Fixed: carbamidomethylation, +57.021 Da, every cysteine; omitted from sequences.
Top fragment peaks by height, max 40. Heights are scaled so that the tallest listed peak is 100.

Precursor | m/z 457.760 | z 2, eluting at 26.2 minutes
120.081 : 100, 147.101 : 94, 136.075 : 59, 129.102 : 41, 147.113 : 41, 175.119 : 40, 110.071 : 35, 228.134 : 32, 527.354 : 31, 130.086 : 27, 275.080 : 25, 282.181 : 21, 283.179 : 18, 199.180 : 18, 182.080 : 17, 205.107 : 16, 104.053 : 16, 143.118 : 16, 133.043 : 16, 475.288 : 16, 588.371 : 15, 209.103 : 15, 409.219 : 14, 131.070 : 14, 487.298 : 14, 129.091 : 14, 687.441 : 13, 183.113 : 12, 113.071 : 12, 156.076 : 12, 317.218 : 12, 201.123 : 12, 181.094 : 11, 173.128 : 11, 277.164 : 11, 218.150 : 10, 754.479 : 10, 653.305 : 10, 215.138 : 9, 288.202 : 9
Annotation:
y1-H2O 129.10
y1-NH3 130.09
a1 133.04
y1 147.11
b3 275.08
y3 317.22
y5 527.35
y8 754.48
Assignment: CGGLPLAVK
Probability: 98%
Mods: only the fixed ones
Calculated monoisotopic mass: 913.5055 Da
Matched intensity: 22%
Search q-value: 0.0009
Termini: one end was not made by the enzyme
Stretches of unproven order: P5-L6, A7-V8

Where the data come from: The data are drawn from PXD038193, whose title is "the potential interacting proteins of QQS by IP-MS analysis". Source organism: Arabidopsis thaliana. Sample conditions: material: anthers; time: flower stage 12-15; genotype: QQS overexpression (35S:QQS-GFP); extract: anti-GFP immunoprecipitation. Cleaved with trypsin. Fragment spectra were generated by HCD and measured on LTQ.